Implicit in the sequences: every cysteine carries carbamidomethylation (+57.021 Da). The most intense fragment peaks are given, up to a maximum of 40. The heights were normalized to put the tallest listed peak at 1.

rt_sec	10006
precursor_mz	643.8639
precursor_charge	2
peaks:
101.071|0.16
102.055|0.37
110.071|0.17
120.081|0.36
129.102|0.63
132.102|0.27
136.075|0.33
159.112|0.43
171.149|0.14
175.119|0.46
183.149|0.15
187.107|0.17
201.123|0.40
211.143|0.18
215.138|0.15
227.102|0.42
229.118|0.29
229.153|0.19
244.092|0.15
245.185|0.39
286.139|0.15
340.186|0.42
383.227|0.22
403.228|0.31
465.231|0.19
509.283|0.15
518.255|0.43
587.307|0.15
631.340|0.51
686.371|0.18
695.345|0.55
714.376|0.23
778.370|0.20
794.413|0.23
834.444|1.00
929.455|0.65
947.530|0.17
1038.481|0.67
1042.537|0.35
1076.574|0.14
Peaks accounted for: {"132.10": "y1 +L", "245.19": "y2 +L", "587.31": "b5", "686.37": "b6 +V", "929.46": "b8 +QD", "465.23": "b8(2+)", "1042.54": "b9 +L", "101.07": "Imm-Q", "102.06": "Imm-E"}
Peptide: LKESEVQDLLL (high)
Chemical formula: C57H99N13O20 | Theoretical neutral mass: 1285.7129 Da | Error: +0.2 ppm | Backbone bonds with an ion: 5 of 10 | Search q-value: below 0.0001 | Order taken from the database: L1-E5, Q7-D8

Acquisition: The sample material stems from Danio rerio. Conditions of this sample: material: whole brain homogenate. The proteins underwent trypsin digestion. The mass spectrometer used for acquisition was Q Exactive.